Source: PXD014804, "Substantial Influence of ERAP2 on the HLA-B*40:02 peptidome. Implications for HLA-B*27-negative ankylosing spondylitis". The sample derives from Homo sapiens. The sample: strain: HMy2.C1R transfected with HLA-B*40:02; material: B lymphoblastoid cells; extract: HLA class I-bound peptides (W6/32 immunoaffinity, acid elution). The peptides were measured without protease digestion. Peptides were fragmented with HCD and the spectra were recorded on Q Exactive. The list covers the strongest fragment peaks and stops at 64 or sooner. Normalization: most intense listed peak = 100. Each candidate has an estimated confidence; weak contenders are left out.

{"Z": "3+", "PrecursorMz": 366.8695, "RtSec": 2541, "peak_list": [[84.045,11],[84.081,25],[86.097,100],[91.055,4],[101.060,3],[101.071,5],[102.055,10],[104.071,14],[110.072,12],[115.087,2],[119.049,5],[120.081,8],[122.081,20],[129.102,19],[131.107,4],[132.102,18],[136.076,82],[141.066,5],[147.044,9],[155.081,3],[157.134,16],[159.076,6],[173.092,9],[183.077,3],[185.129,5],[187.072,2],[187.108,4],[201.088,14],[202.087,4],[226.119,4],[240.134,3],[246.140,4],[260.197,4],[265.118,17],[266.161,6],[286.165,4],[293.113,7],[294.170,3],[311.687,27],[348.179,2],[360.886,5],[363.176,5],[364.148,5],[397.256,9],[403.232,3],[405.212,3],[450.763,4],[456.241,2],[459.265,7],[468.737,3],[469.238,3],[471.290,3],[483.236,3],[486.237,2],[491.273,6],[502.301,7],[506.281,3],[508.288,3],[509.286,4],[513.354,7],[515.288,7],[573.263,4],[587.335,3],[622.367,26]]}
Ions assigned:
- 84.045: immonium E-H2O
- 84.081: immonium K-NH3
- 86.097: immonium L/I
- 101.071: immonium Q
- 102.055: immonium E
- 110.072: immonium H
- 132.102: y1
- 136.076: immonium Y
- 157.134: int. AL-CO
- 173.092: int. EA-CO
- 183.077: int. EA-H2O
- 185.129: int. AL
- 201.088: int. EA
- 226.119: int. PQ
- 260.197: y2
- 265.118: a2
- 266.161: int. HK
- 293.113: b2
- 311.687: y5++
- 363.176: int. PQH
- 364.148: b3
- 397.256: y3
- 459.265: y8-H2O++
- 491.273: int. PQHK
- 508.288: y4-NH3
- 622.367: y5
Possible sequences:
1. YEALPQHKL (confidence 0.99)
Modifications: none; Chemical formula: C51H79N13O14; Calculated mass: 1097.5869 Da; Error: -0.2 ppm; Backbone bonds with an ion: 6 of 8; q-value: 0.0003; Precursor neutral mass: 1097.587 Da; Residues whose order the peaks leave open: Y1-E2, P5-Q6